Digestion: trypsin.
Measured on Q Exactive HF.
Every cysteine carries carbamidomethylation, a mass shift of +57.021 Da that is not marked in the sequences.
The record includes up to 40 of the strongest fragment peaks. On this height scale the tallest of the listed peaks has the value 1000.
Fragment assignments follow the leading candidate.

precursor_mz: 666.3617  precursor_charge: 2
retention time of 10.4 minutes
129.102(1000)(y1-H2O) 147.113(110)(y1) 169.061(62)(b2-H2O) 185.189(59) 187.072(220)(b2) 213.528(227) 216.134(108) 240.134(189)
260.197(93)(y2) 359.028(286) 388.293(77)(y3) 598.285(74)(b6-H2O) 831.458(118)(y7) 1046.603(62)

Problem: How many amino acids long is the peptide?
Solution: Residues: 12.

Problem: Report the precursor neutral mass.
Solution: Using (m/z − 1.00728) × 2, the mass is 1330.709 Da.

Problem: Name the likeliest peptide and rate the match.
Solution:
#1 EGVSKDEAQKLK 99%

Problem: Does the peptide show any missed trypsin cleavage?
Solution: Total missed: 2 (after K5 and K10).

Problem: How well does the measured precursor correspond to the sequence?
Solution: The expected m/z is 666.3619, making the error -0.3 ppm.